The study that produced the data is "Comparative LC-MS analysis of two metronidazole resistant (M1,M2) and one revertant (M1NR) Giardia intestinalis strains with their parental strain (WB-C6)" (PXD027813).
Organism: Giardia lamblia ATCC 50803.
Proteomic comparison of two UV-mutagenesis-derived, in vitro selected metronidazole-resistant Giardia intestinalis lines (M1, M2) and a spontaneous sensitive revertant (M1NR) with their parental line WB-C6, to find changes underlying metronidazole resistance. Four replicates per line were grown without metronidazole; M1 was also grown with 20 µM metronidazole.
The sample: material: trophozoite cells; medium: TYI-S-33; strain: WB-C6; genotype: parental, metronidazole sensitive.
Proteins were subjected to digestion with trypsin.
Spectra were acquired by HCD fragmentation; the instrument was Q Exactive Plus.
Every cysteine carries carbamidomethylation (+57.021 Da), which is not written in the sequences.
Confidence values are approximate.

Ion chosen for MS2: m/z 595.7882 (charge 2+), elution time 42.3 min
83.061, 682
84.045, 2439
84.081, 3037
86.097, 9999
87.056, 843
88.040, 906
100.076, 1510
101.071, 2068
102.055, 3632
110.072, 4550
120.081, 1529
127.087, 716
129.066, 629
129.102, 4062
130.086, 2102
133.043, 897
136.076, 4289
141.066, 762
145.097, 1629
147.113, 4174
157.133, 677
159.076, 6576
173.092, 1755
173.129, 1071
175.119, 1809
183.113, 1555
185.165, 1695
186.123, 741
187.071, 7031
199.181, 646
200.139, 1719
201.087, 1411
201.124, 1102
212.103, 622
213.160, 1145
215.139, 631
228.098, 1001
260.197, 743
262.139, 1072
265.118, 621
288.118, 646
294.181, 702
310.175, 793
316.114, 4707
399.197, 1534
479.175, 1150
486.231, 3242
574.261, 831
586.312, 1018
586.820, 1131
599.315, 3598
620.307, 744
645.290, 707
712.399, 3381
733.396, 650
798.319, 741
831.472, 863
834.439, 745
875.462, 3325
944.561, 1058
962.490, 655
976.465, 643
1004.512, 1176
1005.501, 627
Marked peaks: y1 (147.113); y2 (262.139); y3 (399.197); y4 (486.231); y5 (599.315); y6 (712.399); y7 (875.462); y8 (1004.512); b2 (187.071); b3 (316.114); b4 (479.175); y1-H2O (129.102); y1-NH3 (130.086); a1 (88.040); a2 (159.076); a3 (288.118); AE-CO internal (173.092); LS-CO internal (173.129); LS-H2O internal (183.113); AE internal (201.087); LS internal (201.124); immonium E-H2O (84.045); immonium K-NH3 (84.081); immonium L/I (86.097); immonium E (102.055); immonium H (110.072); immonium Y (136.076)
Plausible peptides:
#1 DAEYLLSHDK | very strong
Elemental formula: C52H79N13O19; Intensity explained: 70%; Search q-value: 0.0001; Protein's organism: Giardia intestinalis